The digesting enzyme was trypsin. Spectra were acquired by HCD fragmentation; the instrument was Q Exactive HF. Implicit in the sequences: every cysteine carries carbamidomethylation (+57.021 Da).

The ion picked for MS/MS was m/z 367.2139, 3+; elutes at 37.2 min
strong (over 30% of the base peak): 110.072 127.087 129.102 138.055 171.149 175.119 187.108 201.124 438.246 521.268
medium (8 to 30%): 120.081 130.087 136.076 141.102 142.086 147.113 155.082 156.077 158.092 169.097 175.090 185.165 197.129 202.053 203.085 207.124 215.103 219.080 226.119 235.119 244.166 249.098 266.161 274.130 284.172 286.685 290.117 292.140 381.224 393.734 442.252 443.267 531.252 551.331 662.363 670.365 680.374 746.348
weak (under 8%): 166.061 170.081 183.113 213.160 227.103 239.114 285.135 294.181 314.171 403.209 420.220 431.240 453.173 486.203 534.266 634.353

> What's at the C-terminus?
Arginine (R)

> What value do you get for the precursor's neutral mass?
1098.620 Da; that is (m/z − 1.00728) times 3.

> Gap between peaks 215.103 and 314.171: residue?
Subtraction gives 99.068, which matches the residue mass of valine (V) (99.068).

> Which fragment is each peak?
158.092 = y1-NH3, 175.119 = y1, 187.108 = a2, 215.103 = b2, 286.685 = y4(2+), 314.171 = b3, 393.734 = y6(2+), 442.252 = y3-NH3, 443.267 = y7(2+), 670.365 = y5-NH3

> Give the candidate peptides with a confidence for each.
DVVVDIQRR (prob. 0.98)
Likely co-fragmented peptide: AM[Oxidation]AMELGPHK, 3+, precursor 367.51. Ions: 147.113 = y1, 219.080 = b2, 284.172 = y2, 290.117 = b3, 381.224 = y3, 438.246 = y4, 551.331 = y5, 680.374 = y6